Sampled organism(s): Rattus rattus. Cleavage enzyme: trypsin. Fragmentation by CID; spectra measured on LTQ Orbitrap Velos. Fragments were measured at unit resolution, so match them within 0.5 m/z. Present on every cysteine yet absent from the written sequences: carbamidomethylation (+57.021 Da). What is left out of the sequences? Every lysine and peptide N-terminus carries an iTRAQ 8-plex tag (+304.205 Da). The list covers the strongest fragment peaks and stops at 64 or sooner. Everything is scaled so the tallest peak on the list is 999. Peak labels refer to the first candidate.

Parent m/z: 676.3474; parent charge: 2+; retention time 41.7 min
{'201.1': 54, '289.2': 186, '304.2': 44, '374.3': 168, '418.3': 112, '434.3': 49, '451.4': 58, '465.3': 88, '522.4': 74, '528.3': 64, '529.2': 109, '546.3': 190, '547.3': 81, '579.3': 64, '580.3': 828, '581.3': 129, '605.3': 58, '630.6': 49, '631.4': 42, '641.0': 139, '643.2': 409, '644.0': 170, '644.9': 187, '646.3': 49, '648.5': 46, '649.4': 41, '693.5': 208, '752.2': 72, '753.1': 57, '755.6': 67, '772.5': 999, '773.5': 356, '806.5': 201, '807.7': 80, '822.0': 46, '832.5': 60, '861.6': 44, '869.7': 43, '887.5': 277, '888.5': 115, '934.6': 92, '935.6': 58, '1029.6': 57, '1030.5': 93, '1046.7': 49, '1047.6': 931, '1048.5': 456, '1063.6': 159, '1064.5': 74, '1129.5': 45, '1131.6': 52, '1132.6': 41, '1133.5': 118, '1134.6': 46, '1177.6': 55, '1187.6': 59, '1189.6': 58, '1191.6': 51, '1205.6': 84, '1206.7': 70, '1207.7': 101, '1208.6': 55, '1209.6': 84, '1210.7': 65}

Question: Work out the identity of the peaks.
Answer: y3 = 289.2, y4 = 418.3, y5 = 546.3, y7 = 772.5, y8 = 887.5, b1 = 465.3, b2 = 580.3, b3 = 693.5, b4 = 806.5, b5 = 934.6, b6 = 1063.6, b8 = 1177.6, y5-H2O = 528.3, y5-NH3 = 529.2, y5 isotope = 547.3, b2 isotope = 581.3, y7 isotope = 773.5, b4 isotope = 807.7, y8 isotope = 888.5, b5 isotope = 935.6, b6 isotope = 1064.5

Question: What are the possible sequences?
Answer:
1. CDLIQEGGR	99%

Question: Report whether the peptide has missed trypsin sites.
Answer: The peptide contains none.